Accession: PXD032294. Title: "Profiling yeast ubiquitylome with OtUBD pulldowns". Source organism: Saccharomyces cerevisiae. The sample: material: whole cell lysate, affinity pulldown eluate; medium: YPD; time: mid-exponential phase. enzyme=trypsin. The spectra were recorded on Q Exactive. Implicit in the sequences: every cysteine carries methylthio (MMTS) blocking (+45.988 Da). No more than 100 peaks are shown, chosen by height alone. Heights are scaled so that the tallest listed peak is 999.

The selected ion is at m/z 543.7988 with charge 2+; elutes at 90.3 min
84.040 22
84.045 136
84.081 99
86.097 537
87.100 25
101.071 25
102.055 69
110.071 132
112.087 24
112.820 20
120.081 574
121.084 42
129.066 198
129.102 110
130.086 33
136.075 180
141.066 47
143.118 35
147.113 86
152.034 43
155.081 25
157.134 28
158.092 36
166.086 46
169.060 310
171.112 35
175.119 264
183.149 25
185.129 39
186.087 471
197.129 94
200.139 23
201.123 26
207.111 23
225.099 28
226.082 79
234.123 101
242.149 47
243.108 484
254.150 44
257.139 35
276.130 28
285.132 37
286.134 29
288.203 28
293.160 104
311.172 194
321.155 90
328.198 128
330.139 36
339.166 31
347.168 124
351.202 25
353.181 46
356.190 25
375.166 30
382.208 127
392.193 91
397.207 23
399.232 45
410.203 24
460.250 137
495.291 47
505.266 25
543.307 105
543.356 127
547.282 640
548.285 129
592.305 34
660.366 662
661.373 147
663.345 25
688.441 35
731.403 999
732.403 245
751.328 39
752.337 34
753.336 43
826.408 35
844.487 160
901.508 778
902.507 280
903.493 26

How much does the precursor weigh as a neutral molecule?
The calculation (m/z − 1.00728) × 2 returns 1085.583 Da.

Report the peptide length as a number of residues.
Its length is 11 residues.

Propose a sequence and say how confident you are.
GQGLALSLGDR
Chance of being right: 99%

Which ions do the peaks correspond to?
84.045 = imm Q-NH3, 86.097 = imm L/I, 87.100 = imm L/I 13C, 101.071 = imm Q, 112.087 = imm R-NH3, 143.118 = int(GL-CO), 157.134 = int(LA-CO), 158.092 = a2, 169.060 = b2-NH3, 171.112 = int(GL), 175.119 = y1, 185.129 = int(LA), 186.087 = b2, 201.123 = int(LS), 225.099 = b3-H2O, 226.082 = b3-NH3, 242.149 = int(GLA), 243.108 = b3, 328.198 = a4, 330.139 = y3-NH3, 339.166 = b4-NH3, 347.168 = y3, 356.190 = b4, 410.203 = b5-NH3, 460.250 = y4, 547.282 = y5, 548.285 = y5 13C, 660.366 = y6, 661.373 = y6 13C, 731.403 = y7, 732.403 = y7 13C, 844.487 = y8, 901.508 = y9, 902.507 = y9 13C

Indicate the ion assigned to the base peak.
That's y7 at m/z 731.403, in other words the last 7 residues (ALSLGDR), charge 1+.

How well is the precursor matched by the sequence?
Taking 543.7987 as the calculated m/z, the error equals +0.1 ppm.